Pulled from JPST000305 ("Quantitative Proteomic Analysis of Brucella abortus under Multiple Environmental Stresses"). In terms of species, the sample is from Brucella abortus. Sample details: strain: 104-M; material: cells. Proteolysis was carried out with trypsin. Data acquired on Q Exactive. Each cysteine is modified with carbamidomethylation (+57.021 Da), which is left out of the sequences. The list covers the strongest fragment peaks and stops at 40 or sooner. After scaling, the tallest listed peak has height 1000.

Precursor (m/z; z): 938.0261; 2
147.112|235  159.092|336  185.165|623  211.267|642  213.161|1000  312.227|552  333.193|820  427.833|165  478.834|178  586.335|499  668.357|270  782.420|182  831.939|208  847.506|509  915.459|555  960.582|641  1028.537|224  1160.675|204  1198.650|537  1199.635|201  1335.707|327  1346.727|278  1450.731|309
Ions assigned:
- y1, 147.11
- y2, 333.19
- y5, 586.34
- y8, 915.46
- y9, 1028.54
- y11, 1198.65
- y12, 1335.71
- y12++, 668.36
- y13, 1450.73
- y14++, 782.42
- y15++, 831.94
- b2, 213.16
- b3, 312.23
- b8, 847.51
- b9, 960.58
- b11, 1160.68
- b13, 1346.73
- a2, 185.17
- immonium W, 159.09
Peptide: VIVLDHGLIAEEGPVWK
Posterior probability: 99%
Calculated mass: 1874.0302 Da; Matched intensity: 88%; Bond coverage: 12 of 16; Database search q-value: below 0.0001